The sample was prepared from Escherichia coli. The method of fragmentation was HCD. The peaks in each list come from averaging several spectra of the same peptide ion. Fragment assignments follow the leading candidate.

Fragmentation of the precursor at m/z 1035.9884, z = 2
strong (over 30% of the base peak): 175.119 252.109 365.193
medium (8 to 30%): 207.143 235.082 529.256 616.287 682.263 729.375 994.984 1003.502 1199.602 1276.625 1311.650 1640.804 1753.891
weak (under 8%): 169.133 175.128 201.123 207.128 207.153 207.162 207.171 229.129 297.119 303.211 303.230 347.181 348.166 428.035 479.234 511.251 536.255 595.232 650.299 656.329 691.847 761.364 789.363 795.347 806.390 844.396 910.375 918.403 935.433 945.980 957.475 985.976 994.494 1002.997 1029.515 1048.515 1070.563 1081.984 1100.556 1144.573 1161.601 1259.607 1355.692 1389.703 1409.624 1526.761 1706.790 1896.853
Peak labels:
- 175.119: y1
- 252.109: b2
- 365.193: b3
- 235.082: b2-17
- 682.263: y6
- 1276.625: b12
- 806.390: b8
- 479.234: b4
- 935.433: b9
- 650.299: b6
- 795.347: y7
- 595.232: y5
- 1048.515: b10
- 1161.601: b11
- 347.181: b3-18
- 1259.607: b12-17
- 536.255: b5
- 1896.853: b18
- 348.166: b3-17
- 1389.703: b13
- 918.403: b9-17
- 1144.573: b11-17
- 910.375: y8
- 1706.790: y16
- 789.363: b8-17
- 201.123: IS internal
Call: NHLNGNGVEIIDISPMGC(+31.99)R 50%; or NHLNGNGVEIIDISPM(+31.99)GCR 50%
These differ only in where the modification sits.
Species: Escherichia coli